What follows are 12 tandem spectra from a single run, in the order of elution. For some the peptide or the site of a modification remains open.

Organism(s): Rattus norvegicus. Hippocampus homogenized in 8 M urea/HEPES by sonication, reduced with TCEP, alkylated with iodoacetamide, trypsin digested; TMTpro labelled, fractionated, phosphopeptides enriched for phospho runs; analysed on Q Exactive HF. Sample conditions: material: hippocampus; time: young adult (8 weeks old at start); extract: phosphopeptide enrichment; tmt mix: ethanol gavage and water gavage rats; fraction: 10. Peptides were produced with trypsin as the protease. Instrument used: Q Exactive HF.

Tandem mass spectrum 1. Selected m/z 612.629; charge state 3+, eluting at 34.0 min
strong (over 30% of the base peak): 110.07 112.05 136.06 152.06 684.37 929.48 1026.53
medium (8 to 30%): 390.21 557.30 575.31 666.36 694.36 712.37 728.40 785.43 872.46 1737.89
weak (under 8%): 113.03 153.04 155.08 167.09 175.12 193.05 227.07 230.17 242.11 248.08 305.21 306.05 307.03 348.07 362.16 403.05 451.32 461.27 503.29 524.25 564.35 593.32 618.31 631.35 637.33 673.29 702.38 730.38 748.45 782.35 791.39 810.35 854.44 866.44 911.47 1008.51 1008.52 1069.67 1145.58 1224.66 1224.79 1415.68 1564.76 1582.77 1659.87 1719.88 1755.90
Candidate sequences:
#1 [TMTpro]-S[Phospho]SGGHPGSGPQLGTGR 0.70
#2 [TMTpro]-SS[Phospho]GGHPGSGPQLGTGR 0.30
The doubt is over which residue is modified.
Source protein: PDZ domain-containing protein GIPC1 (Gipc1, Q9Z254)
Peak assignments (best match): {"imm(H)": 110.07, "internal PG": 155.08, "y1": 175.12, "internal PGS": 242.11, "whole tag": 305.21, "y4": 390.21, "b2-H3PO4": 461.27, "y5": 503.29, "internal PGSGPQ": 524.25, "b4-H3PO4": 575.31, "b11-H3PO4^2": 618.31, "y6": 631.35, "b4": 673.29, "b5-H3PO4": 712.37, "y7": 728.40, "a5": 782.35, "y8": 785.43, "b5": 810.35, "y9-H2O": 854.44, "b7-H3PO4": 866.44, "y9": 872.46, "y10-H2O": 911.47, "y10": 929.48, "y11-H2O": 1008.52, "y11": 1026.53, "y12-H2O": 1145.58}

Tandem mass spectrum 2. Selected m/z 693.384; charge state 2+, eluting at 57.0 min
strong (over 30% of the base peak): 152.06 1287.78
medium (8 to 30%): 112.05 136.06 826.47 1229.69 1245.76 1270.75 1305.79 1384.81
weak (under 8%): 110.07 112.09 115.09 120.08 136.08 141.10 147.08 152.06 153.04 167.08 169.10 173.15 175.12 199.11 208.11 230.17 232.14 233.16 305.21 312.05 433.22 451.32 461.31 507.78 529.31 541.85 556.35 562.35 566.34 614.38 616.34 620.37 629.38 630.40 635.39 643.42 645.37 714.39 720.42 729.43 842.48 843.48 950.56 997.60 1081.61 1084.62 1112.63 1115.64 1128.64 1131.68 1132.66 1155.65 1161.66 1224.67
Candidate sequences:
#1 [TMTpro]-RLS[Phospho]LVSNGR 0.90
Residues whose order the peaks leave open: L2-S3, L4-V5, S6-N7
Peak assignments: {"imm(R-NH3)": 112.09, "y1": 175.12, "y4-H2O^2": 208.11, "y2": 232.14, "whole tag": 305.21, "y4": 433.22, "b1": 461.31, "b3-H3PO4": 643.42, "y6": 645.37, "y7-H3PO4": 714.39}

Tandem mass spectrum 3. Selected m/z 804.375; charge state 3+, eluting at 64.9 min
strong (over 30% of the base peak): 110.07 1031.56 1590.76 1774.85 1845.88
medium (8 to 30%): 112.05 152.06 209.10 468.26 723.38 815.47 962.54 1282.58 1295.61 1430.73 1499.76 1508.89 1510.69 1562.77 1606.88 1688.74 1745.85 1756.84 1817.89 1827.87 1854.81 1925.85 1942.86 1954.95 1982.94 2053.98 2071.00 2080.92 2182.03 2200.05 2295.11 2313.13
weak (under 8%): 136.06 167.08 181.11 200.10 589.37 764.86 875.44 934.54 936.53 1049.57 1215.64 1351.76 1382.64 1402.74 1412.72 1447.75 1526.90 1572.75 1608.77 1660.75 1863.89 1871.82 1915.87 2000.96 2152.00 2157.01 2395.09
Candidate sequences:
#1 [TMTpro]-RQPEFS[Phospho]PSSQC[Carbamidomethyl]PSAHAQL 0.95
Source protein: Isoform 1B of Metabotropic glutamate receptor 1 (Grm1, P23385-2)
Residues whose order the peaks leave open: R1-Q2, P3-E4, P7-Q10, P12-A14, A16-L18
Peak assignments: {"imm(H)": 110.07, "internal AH-CO": 181.11, "internal AQ": 200.10, "internal AH": 209.10, "y4": 468.26, "b2": 589.37, "y7": 723.38, "b10^2": 764.86, "b4": 815.47, "a5": 934.54, "b5": 962.54, "b6-H3PO4": 1031.56, "b8-H3PO4": 1215.64, "y12": 1282.58, "b8-H2O": 1295.61, "b9-H2O": 1382.64, "b10-H3PO4": 1430.73, "b10-H2O": 1510.69, "b11-H3PO4": 1590.76, "a11": 1660.75, "b11": 1688.74, "b13-H3PO4": 1774.85, "b14-H3PO4": 1845.88, "b13-H2O": 1854.81, "b14-H2O": 1925.85, "b15-H3PO4": 1982.94, "b16-H3PO4": 2053.98, "b15": 2080.92, "b17-H3PO4": 2182.03}

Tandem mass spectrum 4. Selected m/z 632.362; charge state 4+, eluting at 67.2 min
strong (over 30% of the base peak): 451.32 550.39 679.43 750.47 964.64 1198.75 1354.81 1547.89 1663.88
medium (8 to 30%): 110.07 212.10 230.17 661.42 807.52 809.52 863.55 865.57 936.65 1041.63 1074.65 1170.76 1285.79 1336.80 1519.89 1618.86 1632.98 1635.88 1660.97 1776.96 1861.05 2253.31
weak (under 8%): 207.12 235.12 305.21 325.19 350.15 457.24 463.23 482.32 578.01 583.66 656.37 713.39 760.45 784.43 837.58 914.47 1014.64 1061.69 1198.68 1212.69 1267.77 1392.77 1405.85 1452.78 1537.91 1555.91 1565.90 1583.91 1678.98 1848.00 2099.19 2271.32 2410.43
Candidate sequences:
#1 [TMTpro]-K[TMTpro]GAVPHSS[Phospho]PNLAEVK[TMTpro] 0.95
Source protein: Protein deacetylase HDAC6 (Hdac6, A0A8I6GM68)
Residues whose order the peaks leave open: K1-A3, P9-N10
Peak assignments: {"imm(H)": 110.07, "internal PH-CO": 207.12, "internal PN": 212.10, "internal PH": 235.12, "whole tag": 305.21, "internal PNL": 325.19, "y1": 451.32, "y2": 550.39, "y3-H2O": 661.42, "y3": 679.43, "y4": 750.47, "a3": 837.58, "y5": 863.55, "b3": 865.57, "a4": 936.65, "b4": 964.64, "b5": 1061.69, "y7": 1074.65, "a6": 1170.76, "b6": 1198.75, "b7-H2O": 1267.77, "b7": 1285.79, "b8-H3PO4": 1354.81, "b8": 1452.78, "b10-H3PO4": 1565.90, "a10": 1635.88, "b10": 1663.88, "b11-H3PO4": 1678.98, "b11": 1776.96, "b12": 1848.00}

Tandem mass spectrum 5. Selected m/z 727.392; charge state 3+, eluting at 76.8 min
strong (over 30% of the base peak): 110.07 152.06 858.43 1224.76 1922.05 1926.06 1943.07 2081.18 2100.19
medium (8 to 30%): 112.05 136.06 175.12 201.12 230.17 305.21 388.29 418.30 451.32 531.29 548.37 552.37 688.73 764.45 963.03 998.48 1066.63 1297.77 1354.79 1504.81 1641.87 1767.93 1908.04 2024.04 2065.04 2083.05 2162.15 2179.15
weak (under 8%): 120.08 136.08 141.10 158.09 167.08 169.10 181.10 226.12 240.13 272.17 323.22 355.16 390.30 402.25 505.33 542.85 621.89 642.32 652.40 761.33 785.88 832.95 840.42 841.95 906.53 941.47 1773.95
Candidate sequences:
#1 [TMTpro]-ISFK[TMTpro]GT[Phospho]PTEEQVR 0.98
Source protein: RAS protein activator like 1 (Rasal1, D3ZHY9)
Residues whose order the peaks leave open: G5-T6, P7-E9, Q11-V12
Peak assignments: {"imm(F)": 120.08, "y1-NH3": 158.09, "y1": 175.12, "whole tag": 305.21, "a1": 390.30, "y3": 402.25, "b1": 418.30, "b2": 505.33, "y4": 531.29, "b4^2": 542.85, "y5-H2O": 642.32, "b3": 652.40, "y12-H3PO4^2": 832.95, "y7-H2O": 840.42, "y7": 858.43, "y8-H3PO4": 941.47, "y9-H3PO4": 998.48, "b6-H3PO4": 1224.76}

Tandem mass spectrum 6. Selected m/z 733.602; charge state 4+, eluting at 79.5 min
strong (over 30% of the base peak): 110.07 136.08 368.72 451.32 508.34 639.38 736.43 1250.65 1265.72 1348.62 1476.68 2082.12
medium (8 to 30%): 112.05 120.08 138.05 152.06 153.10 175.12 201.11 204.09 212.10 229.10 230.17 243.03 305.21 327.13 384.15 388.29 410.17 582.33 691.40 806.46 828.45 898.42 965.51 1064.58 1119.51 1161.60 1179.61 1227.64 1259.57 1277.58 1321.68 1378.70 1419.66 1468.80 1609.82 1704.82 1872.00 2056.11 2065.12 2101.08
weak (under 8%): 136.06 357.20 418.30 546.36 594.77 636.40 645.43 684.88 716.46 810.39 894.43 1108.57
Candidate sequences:
#1 [TMTpro]-S[Phospho]AHGPLGDSAAAGPGGDTEYPMGK[TMTpro] 0.95
Source protein: Serine/threonine-protein kinase BRSK2 (Brsk2, D3ZML2)
Residues whose order the peaks leave open: S1-D8, S9-A10, P14-Y20
Peak assignments: {"imm(H)": 110.07, "imm(Y)": 136.08, "internal PM-CO": 201.11, "internal GPG": 212.10, "internal PM": 229.10, "whole tag": 305.21, "internal PGGD": 327.13, "y4^2": 368.72, "y1": 451.32, "y2": 508.34, "b3-H3PO4": 582.33, "b9-H2O^2": 594.77, "y3": 639.38, "y4": 736.43, "y16-NH3^2": 898.42, "b9-H3PO4": 1108.57, "b8": 1119.51, "b10-H3PO4": 1179.61, "b11-H3PO4": 1250.65, "b10-H2O": 1259.57, "b10": 1277.58, "b12-H3PO4": 1321.68, "b11": 1348.62, "b13-H3PO4": 1378.70, "b12": 1419.66, "b13": 1476.68, "b17-H3PO4": 1704.82}

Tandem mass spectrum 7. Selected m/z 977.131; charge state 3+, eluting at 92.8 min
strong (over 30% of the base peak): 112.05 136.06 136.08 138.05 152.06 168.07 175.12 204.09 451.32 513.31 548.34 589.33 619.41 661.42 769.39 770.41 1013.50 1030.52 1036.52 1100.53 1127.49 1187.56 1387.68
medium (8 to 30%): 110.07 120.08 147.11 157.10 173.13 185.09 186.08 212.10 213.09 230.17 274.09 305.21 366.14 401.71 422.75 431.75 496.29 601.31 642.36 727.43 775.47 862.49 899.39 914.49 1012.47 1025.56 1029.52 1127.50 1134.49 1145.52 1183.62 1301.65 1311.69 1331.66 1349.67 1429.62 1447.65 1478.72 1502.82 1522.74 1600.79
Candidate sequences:
#1 [TMTpro]-TNS[Phospho]PDLDSQSLSLSSGADQEPLQR 0.95
Residues whose order the peaks leave open: T1-D5, S8-S10, S12-L13, G16-D18, P21-Q23
Peak assignments: {"y1": 175.12, "whole tag": 305.21, "y4-NH3": 496.29, "y4": 513.31, "b3-H3PO4": 589.33, "y5": 642.36, "y6": 770.41, "b5": 899.39, "b6-H3PO4": 914.49, "b6": 1012.47, "y9": 1013.50, "b7-H3PO4": 1029.52, "y10": 1100.53, "b7": 1127.49, "y11": 1187.56, "y13": 1387.68, "b10": 1429.62}

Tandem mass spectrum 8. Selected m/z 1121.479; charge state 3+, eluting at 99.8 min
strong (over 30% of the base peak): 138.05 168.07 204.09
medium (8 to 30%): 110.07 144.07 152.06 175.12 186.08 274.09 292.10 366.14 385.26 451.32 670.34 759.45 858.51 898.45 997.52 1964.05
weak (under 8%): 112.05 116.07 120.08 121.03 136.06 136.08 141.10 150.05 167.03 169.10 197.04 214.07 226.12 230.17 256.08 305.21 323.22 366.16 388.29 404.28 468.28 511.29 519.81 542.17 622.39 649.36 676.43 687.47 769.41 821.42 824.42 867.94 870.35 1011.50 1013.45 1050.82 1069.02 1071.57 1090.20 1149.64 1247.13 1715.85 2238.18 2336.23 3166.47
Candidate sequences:
#1 [TMTpro]-YSDVEVPASVTGHS[Phospho]FASDGDSGTC[Carbamidomethyl]S[Phospho]PLR 0.25
#2 [TMTpro]-YSDVEVPASVTGHSFASDGDS[Phospho]GTC[Carbamidomethyl]S[Phospho]PLR 0.15
#3 [TMTpro]-YSDVEVPAS[Phospho]VTGHSFASDGDSGTC[Carbamidomethyl]S[Phospho]PLR 0.15
#4 [TMTpro]-YSDVEVPASVTGHSFAS[Phospho]DGDSGTC[Carbamidomethyl]S[Phospho]PLR 0.15
The doubt is over which residue is modified.
Peak assignments (best match): {"imm(H)": 110.07, "imm(F)": 120.08, "imm(Y)": 136.08, "y1": 175.12, "whole tag": 305.21, "y3": 385.26, "b1": 468.28, "b3": 670.34, "b4": 769.41, "y7": 870.35, "b5": 898.45, "b6": 997.52, "b14-H3PO4": 1715.85}

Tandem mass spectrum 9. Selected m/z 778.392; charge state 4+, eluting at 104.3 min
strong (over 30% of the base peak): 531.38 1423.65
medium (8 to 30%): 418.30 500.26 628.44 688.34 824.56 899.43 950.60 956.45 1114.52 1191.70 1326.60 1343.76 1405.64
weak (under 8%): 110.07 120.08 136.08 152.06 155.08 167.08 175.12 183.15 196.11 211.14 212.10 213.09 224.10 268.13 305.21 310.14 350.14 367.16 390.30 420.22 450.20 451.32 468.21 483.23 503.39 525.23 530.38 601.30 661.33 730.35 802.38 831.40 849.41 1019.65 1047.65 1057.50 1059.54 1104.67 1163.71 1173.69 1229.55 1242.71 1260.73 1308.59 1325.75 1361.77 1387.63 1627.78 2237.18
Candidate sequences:
#1 [TMTpro]-LIPPVGS[Phospho]PGSSTPLPPDGTGPNSTPNNR 0.95
Source protein: B-cell CLL/lymphoma 9 protein (Bcl9, A0A8I6GB32)
Residues whose order the peaks leave open: P4-V5, G6-L14, P25-N27
Peak assignments: {"internal PG": 155.08, "y1": 175.12, "internal IP-CO": 183.15, "internal IP": 211.14, "internal PN": 212.10, "internal PD": 213.09, "whole tag": 305.21, "internal PPD": 310.14, "a1": 390.30, "b1": 418.30, "internal PPDGT": 468.21, "y4-NH3": 483.23, "y4": 500.26, "a2": 503.39, "internal PPDGTG": 525.23, "b2": 531.38, "y5": 601.30, "b3": 628.44, "y6": 688.34, "y7": 802.38, "b5": 824.56, "y8": 899.43, "b7-H3PO4": 950.60, "y9": 956.45, "b8-H3PO4": 1047.65, "y10": 1057.50, "b9-H3PO4": 1104.67, "y11": 1114.52, "b10-H3PO4": 1191.70, "y12": 1229.55, "y13-H2O": 1308.59, "y13": 1326.60, "y14-H2O": 1405.64, "y14": 1423.65}

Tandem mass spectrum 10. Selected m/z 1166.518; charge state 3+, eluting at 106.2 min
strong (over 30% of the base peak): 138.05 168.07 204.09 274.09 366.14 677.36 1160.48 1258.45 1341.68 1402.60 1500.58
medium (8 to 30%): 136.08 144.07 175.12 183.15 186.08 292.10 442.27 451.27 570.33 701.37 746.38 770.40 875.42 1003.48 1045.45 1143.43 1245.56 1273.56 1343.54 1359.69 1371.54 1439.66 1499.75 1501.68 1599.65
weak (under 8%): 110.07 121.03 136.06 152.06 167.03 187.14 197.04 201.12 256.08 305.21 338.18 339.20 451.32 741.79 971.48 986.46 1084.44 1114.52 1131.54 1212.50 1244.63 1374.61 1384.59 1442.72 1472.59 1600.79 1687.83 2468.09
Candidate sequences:
#1 [TMTpro]-HQMS[Phospho]C[Carbamidomethyl]DDIEVLSTGTPLQQES[Phospho]PELYR 0.99
Source protein: Junctophilin (Jph3, D3ZWH2)
Residues whose order the peaks leave open: S4-D6, L11-T15, P16-S21, P22-E23
Peak assignments: {"imm(H)": 110.07, "imm(Y)": 136.08, "y1": 175.12, "internal LS": 201.12, "whole tag": 305.21, "y2": 338.18, "internal PLQ": 339.20, "b1": 442.27, "y3": 451.27, "b2": 570.33, "y5": 677.36, "b3": 701.37, "b9-H2O^2": 741.79, "y6-H3PO4": 746.38, "b4-H3PO4": 770.40, "y7-H3PO4": 875.42, "y8-H3PO4": 1003.48, "b6-H3PO4": 1045.45, "y8-NH3": 1084.44, "y9-H3PO4": 1131.54, "b6": 1143.43, "b7-H3PO4": 1160.48, "y9-NH3": 1212.50, "y10-H3PO4": 1244.63, "b7": 1258.45, "b8-H3PO4": 1273.56, "y11-H3PO4": 1341.68, "a8": 1343.54, "b8": 1371.54, "b9-H3PO4": 1402.60, "y11": 1439.66, "y12-H3PO4": 1442.72, "a9": 1472.59, "y13-H3PO4": 1499.75, "b9": 1500.58, "b10-H3PO4": 1501.68, "b10": 1599.65, "y14-H3PO4": 1600.79, "y15-H3PO4": 1687.83}

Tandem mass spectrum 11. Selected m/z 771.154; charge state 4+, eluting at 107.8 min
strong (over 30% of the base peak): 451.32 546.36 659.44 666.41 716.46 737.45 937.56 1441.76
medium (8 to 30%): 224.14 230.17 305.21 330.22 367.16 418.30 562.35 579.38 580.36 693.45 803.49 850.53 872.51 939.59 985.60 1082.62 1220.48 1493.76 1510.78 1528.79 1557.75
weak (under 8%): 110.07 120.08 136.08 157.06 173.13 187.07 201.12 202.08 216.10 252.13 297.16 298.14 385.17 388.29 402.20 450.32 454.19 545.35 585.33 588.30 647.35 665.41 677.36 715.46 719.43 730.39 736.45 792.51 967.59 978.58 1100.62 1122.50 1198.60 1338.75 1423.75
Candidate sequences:
#1 [TMTpro]-LQLGSS[Phospho]LDSSNASVSSNLSLASQK[TMTpro] 0.95
Source protein: calcium/calmodulin-dependent protein kinase (Camk1d, A6JLY7)
Residues whose order the peaks leave open: S6-D8, S9-A12, S13-V14, S15-L18
Peak assignments: {"internal LS-CO": 173.13, "internal LS": 201.12, "internal SN": 202.08, "internal SQ": 216.10, "whole tag": 305.21, "internal SSNL": 402.20, "b1": 418.30, "y1": 451.32, "b2": 546.36, "y2-NH3": 562.35, "y2": 579.38, "b3": 659.44, "y3": 666.41, "b4": 716.46, "y4-H2O": 719.43, "y4": 737.45, "b5": 803.49, "y5": 850.53, "b6-H3PO4": 872.51, "y6": 937.56, "b7-H3PO4": 985.60, "b8-H3PO4": 1100.62, "b8": 1198.60, "y10": 1338.75, "b12": 1557.75}

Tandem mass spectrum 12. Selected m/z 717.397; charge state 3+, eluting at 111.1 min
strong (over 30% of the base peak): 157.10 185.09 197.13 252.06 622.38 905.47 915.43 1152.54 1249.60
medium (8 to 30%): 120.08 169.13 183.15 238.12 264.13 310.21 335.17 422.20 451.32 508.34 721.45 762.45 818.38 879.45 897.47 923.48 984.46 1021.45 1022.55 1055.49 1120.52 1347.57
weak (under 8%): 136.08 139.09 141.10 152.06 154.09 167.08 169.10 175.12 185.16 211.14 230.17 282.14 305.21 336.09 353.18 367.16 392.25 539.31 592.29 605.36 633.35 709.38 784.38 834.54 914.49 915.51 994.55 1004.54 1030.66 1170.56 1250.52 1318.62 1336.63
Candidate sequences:
#1 [TMTpro]-SFTS[Phospho]VDVPVIVNGK[TMTpro] 0.60
#2 [TMTpro]-SFT[Phospho]SVDVPVIVNGK[TMTpro] 0.40
The doubt is over which residue is modified.
Source protein: Gamma-adducin (Add3, Q62847)
Peak assignments (best match): {"imm(F)": 120.08, "whole tag": 305.21, "internal PVI": 310.21, "b1": 392.25, "y1": 451.32, "y2": 508.34, "b2": 539.31, "y3-NH3": 605.36, "y3": 622.38, "b4-H3PO4": 709.38, "y4": 721.45, "y5": 834.54, "b6-H3PO4": 923.48, "b6": 1021.45, "b7-H3PO4": 1022.55, "y7": 1030.66, "b7": 1120.52}